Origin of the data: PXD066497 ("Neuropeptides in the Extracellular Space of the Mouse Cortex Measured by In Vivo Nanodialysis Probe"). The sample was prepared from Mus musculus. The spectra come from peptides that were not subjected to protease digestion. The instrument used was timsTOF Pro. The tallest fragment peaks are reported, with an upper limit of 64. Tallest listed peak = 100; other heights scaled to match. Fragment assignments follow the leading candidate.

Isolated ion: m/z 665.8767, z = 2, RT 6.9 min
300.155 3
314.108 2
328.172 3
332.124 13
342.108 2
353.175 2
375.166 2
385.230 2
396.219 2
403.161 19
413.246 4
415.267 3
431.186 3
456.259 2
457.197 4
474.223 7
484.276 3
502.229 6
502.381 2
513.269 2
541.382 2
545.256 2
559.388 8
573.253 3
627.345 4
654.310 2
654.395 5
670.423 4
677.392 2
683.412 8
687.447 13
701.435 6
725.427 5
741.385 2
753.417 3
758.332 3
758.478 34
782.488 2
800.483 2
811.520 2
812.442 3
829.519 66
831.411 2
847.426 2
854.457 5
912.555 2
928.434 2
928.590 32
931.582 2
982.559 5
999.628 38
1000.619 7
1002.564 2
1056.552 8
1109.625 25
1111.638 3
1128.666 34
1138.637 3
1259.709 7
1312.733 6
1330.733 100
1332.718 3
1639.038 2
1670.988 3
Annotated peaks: y5 at 559.39; y6 at 687.45; y7 at 758.48; y8 at 829.52; y8 2+ at 415.27; y9 at 928.59; y10 at 999.63; y11 at 1128.67; y12 at 1259.71; b3 at 332.12; b4 at 403.16; b5 at 502.23; b11 at 1056.55; y6-NH3 at 670.42; y11-NH3 at 1111.64; a4 at 375.17; int. EAV at 300.16; int. QGKV at 413.25
Best match: AMEAVAAQGKVKK
Conf.: high, 99%
Molecular formula: C57H103N17O17S
Calculated mass: 1329.7439 Da
Intensity explained: 53%
Bond coverage: 9 of 12
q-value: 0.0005
Organism: Mus musculus
Stretches of unproven order: G9-V11